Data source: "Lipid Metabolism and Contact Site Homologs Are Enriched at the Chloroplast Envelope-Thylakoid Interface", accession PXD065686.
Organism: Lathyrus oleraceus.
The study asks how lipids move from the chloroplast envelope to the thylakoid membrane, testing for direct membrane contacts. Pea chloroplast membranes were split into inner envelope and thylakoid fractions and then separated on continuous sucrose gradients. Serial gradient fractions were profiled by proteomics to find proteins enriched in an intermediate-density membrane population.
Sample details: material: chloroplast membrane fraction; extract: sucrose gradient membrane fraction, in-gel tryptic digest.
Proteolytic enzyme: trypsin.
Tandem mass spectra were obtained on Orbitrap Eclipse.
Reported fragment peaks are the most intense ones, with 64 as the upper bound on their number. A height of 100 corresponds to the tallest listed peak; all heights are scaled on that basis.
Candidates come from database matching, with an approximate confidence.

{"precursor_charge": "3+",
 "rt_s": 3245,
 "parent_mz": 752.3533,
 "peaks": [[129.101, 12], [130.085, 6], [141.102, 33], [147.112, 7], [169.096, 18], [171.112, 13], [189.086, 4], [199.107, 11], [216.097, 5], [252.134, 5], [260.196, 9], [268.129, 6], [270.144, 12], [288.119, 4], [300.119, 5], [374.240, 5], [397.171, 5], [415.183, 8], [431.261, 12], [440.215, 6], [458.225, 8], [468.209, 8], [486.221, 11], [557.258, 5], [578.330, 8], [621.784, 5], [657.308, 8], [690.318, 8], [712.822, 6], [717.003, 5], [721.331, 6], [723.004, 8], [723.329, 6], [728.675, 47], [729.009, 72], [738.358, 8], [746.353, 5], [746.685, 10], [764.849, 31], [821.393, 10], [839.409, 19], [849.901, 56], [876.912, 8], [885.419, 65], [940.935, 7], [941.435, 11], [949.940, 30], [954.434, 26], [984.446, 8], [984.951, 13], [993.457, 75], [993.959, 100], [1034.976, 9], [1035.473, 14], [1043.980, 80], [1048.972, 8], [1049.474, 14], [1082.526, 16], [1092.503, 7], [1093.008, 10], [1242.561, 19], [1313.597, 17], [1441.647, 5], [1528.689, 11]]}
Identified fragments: 129.101 [y1-H2O], 130.085 [y1-NH3], 141.102 [a2], 147.112 [y1], 169.096 [b2], 171.112 [int(GL)], 189.086 [int(TS)], 199.107 [int(PT)], 216.097 [int(SQ)], 252.134 [b3-H2O], 260.196 [y2], 270.144 [b3], 288.119 [int(SEA)], 374.240 [y3], 415.183 [int(PTSE)], 431.261 [y4], 458.225 [a5], 468.209 [b5-H2O], 486.221 [b5], 557.258 [b6], 578.330 [y5], 621.784 [y10++], 657.308 [y11++], 712.822 [y12-NH3++], 721.331 [y12++], 728.675 [y20+++], 729.009 [y20+++ 13C], 738.358 [y6], 746.353 [precursor-H2O+++], 746.685 [precursor-H2O+++ 13C], 764.849 [y13++], 821.393 [y14++], 839.409 [y7], 849.901 [y15++], 876.912 [y16-NH3++], 885.419 [y16++], 940.935 [y17-H2O++], 941.435 [y17-NH3++], 949.940 [y17++], 954.434 [y8], 984.446 [y18-H2O++], 984.951 [y18-NH3++], 993.457 [y18++], 993.959 [y18++ 13C], 1034.976 [y19-H2O++], 1035.473 [y19-NH3++], 1043.980 [y19++], 1082.526 [y9], 1092.503 [y20++], 1093.008 [y20++ 13C], 1242.561 [y10], 1313.597 [y11], 1441.647 [y12], 1528.689 [y13]
Likeliest peptide: APTSEAGLSQAC(cam)KDTC(cam)FGNLK 0.99
Modifications: carbamidomethylation on C12 and carbamidomethylation on C16
Theoretical neutral mass: 2254.0358 Da
Explained intensity: 94%
Backbone bonds with an ion: 20 of 20
Taxon: Pisum sativum
Measured neutral mass: 2254.038 Da
Order not fixed by the main ion series: none